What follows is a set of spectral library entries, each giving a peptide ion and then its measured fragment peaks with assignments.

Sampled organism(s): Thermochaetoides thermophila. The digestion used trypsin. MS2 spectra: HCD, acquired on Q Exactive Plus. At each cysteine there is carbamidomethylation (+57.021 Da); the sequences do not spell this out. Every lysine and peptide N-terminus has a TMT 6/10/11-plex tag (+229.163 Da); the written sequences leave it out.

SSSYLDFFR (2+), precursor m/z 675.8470
112.087;2 = immonium R-NH3,
115.086;1,
116.070;2,
120.080;26 = immonium F,
132.617;1,
132.729;1,
136.075;2 = immonium Y,
158.092;5 = y1-NH3,
173.149;1,
173.467;5,
175.118;28 = y1,
175.156;1,
188.159;2,
190.097;3,
229.117;2 = int. LD,
230.169;17 = whole tag,
235.107;1 = int. DF-CO,
263.102;2 = int. DF,
267.148;5 = int. FF-CO,
289.206;4 = a1,
295.143;2 = int. FF,
305.160;11 = y2-NH3,
317.201;8 = b1,
322.186;3 = y2,
376.240;2 = a2,
376.274;2,
384.209;1,
392.182;2 = int. YLD,
404.233;5 = b2,
434.218;1,
452.228;5 = y3-NH3,
463.270;2 = a3,
469.254;69 = y3,
473.255;2 = b3-H2O,
491.265;10 = b3,
567.254;3 = y4-NH3,
584.282;3 = y4,
613.892;1,
625.320;3,
626.333;6 = a4,
636.317;2 = b4-H2O,
653.328;1,
654.328;26 = b4,
654.839;1,
658.336;1,
660.841;4,
666.843;9 = parent-H2O²⁺,
697.366;3 = y5,
739.417;3 = a5,
767.411;12 = b5,
784.440;2,
785.429;2,
800.349;2,
810.453;3,
852.429;1,
860.429;4 = y6,
864.427;2 = b6-H2O,
881.437;4,
882.439;100 = b6,
934.496;1,
934.999;3,
947.459;5 = y7,
1001.512;4 = a7,
1029.507;18 = b7,
1034.491;11 = y8,
1121.524;11,
1148.579;2,
1158.531;1,
1164.557;1,
1175.544;5,
1176.557;8,
1178.548;3,
1192.561;11,
1193.560;45,
1223.569;1
Probability: 99%

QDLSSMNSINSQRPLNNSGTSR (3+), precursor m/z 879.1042
104.052;5 = immonium M,
158.092;4 = y1-NH3,
173.461;7,
173.470;28,
175.118;22 = y1,
202.082;4 = int. NS,
219.869;4,
230.170;24 = whole tag,
245.124;7 = y2-NH3,
248.180;11,
330.232;11 = a1,
358.228;18 = b1,
420.220;5 = y4,
469.214;4,
473.254;48 = b2,
507.250;5 = y5,
537.758;8,
546.762;8,
586.338;14 = b3,
621.295;4 = y6,
658.837;4 = y12²⁺,
673.370;14 = b4,
707.847;4,
715.859;5 = y13²⁺,
718.309;4 = y7-NH3,
735.337;9 = y7,
742.393;7 = b5-H2O,
760.402;17 = b5,
810.074;4,
832.425;5,
837.909;5,
845.922;17 = b13²⁺,
846.423;27 = b13²⁺ isotope,
848.420;5 = y8,
859.433;5,
860.431;6,
862.085;4,
863.441;7,
867.096;4,
867.766;11,
869.436;24,
872.938;5 = y16²⁺,
873.101;24 = parent-H2O³⁺,
873.436;100 = parent-NH3³⁺,
891.439;13 = b6,
928.452;6 = y9-NH3,
938.956;6,
945.473;57 = y9,
950.989;4 = b15²⁺,
951.491;8 = b15²⁺ isotope,
981.973;7 = y18²⁺,
982.472;14 = y18²⁺ isotope,
1005.479;11 = b7,
1008.507;6,
1025.489;17 = y19²⁺,
1025.989;26 = y19²⁺ isotope,
1051.523;5,
1065.030;7 = b17²⁺,
1073.027;4 = y20-H2O²⁺,
1073.523;6 = y20-NH3²⁺,
1074.020;12 = y20-NH3²⁺ isotope,
1074.509;5 = b8-H2O,
1075.510;9,
1082.030;41 = y20²⁺,
1084.550;8 = y10-NH3,
1092.513;18 = b8,
1095.052;5,
1108.549;7 = b18²⁺,
1131.037;7 = y21-NH3²⁺,
1137.560;8,
1139.541;19 = y21²⁺,
1140.045;40 = y21²⁺ isotope,
1165.573;7,
1174.085;4,
1187.583;7 = b20²⁺,
1195.069;4,
1195.561;7,
1203.571;8,
1204.074;20,
1205.592;5 = b9,
1206.607;6,
1207.595;4,
1209.584;4,
1213.593;4,
1217.093;4,
1217.587;7,
1222.590;10 = b21-NH3²⁺,
1225.590;4,
1230.578;9,
1231.587;33,
1239.091;8,
1239.590;58,
1299.639;5 = y12-NH3,
1300.642;6 = y12-NH3 isotope,
1319.650;4 = b10,
1320.650;4 = b10 isotope,
1413.669;10 = y13-NH3,
1928.513;4,
1929.800;6,
1930.947;5
Probability: 99%

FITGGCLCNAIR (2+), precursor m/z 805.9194
110.071;8,
120.080;3 = immonium F,
133.043;11 = immonium C(cam),
136.075;8,
158.092;7 = y1-NH3,
159.091;3,
161.857;3,
173.149;8,
173.468;18,
175.118;39 = y1,
186.153;6,
188.159;5,
230.169;100 = whole tag,
248.180;12,
271.176;8 = y2-NH3,
274.122;3 = int. CL,
275.080;6 = int. CN,
284.157;11,
288.202;4 = y2,
326.702;4,
329.238;3,
340.699;11,
343.253;3,
346.117;5 = int. CNA,
349.243;28 = a1,
359.211;3,
359.240;6 = y3,
361.723;4,
365.238;4,
376.275;18,
377.237;74 = b1,
383.243;3,
397.240;14,
414.179;3,
432.758;8,
433.224;4,
444.263;3,
456.256;6 = y4-NH3,
462.327;14 = a2,
473.282;5 = y4,
475.343;6,
489.768;4,
490.321;34 = b2,
496.272;7,
524.278;4,
532.364;26,
547.341;2,
555.809;5,
567.306;12,
591.369;19 = b3,
616.287;3 = y5-NH3,
633.312;5 = y5,
645.449;8,
648.390;7 = b4,
656.418;6,
662.322;14,
680.392;12,
705.410;10 = b5,
746.392;6 = y6,
746.498;5,
760.414;10,
774.434;9,
783.908;10,
793.475;8,
796.916;10 = parent-H2O²⁺,
797.407;13 = parent-NH3²⁺,
834.316;2,
837.444;9 = a6,
864.516;8,
865.441;30 = b6,
906.430;4 = y7,
909.560;3,
950.533;5 = a7,
963.452;10 = y8,
978.527;29 = b7,
1020.469;33 = y9,
1030.510;3,
1047.547;4,
1077.495;4,
1102.586;5,
1104.490;5 = y10-NH3,
1110.571;5,
1121.515;63 = y10,
1138.554;8 = b8,
1215.672;4,
1234.600;48 = y11,
1252.595;11 = b9,
1323.637;15 = b10,
1365.697;4,
1381.665;23,
1409.694;3,
1412.685;4,
1436.716;7 = b11,
1438.696;8,
1451.755;11,
1452.713;13,
1453.704;30,
1454.706;35,
1455.713;50,
1456.714;96
Probability: 99%

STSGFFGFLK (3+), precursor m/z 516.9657
120.080;100 = immonium F,
120.085;1,
120.088;2,
159.091;1,
173.467;9,
177.102;9 = int. GF-CO,
205.097;5 = int. GF,
230.170;10 = whole tag,
233.164;4,
245.182;2 = y2²⁺,
317.201;2 = b1,
336.121;4,
352.165;2 = int. GFF,
355.189;1,
375.272;3,
376.274;62 = y1,
418.248;2 = b2,
443.235;4,
457.234;2,
488.356;2,
489.358;56 = y2,
490.320;2,
505.280;4 = b3,
507.276;2,
534.308;2 = a4,
544.291;2 = b4-H2O,
561.301;2,
562.302;37 = b4,
630.365;3,
636.427;15 = y3,
665.361;1,
681.375;26 = a5,
692.445;2,
693.448;33 = y4,
708.371;2,
709.370;64 = b5,
828.443;5 = a6,
840.516;4 = y5,
856.438;11 = b6,
869.465;1,
885.463;2 = a7,
912.458;2,
913.460;42 = b7,
923.445;5,
924.449;5,
1032.534;4 = a8,
1060.529;6 = b8
Probability: 99%